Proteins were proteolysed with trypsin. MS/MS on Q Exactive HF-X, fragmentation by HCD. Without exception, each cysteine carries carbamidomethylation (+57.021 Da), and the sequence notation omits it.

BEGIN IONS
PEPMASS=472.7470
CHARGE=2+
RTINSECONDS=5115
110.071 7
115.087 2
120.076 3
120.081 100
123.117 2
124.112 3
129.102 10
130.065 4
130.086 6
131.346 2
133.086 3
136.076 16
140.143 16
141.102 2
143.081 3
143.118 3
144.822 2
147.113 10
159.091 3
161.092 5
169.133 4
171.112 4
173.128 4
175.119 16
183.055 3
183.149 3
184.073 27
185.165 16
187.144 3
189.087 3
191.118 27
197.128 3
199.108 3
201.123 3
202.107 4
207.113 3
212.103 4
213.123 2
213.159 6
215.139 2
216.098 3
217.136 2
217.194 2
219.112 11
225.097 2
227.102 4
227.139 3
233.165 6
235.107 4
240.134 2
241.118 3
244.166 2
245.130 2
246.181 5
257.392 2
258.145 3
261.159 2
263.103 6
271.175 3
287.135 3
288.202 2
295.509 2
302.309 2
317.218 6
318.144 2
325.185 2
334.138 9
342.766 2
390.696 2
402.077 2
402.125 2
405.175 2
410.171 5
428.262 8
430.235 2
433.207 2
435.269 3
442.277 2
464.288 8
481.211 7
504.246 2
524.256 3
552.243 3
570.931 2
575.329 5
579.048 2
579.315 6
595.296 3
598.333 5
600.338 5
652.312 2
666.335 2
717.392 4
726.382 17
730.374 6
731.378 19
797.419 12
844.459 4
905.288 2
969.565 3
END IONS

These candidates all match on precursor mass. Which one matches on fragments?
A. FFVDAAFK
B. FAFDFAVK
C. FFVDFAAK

Best fit: B
Count of matched b and y ions: 2 for A, 9 for B and 2 for C.

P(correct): 0.99
Peak assignments: y1 (147.113), y2 (246.181), y3 (317.218), y4 (464.288), y5 (579.315), y6 (726.382), y7 (797.419), b2 (219.112), b4 (481.211), y1-H2O (129.102), y1-NH3 (130.086), y7-NH3²⁺ (390.696), a2 (191.118), internal AFD (334.138), internal FDF (410.171), internal DFAV (433.207), imm F (120.081)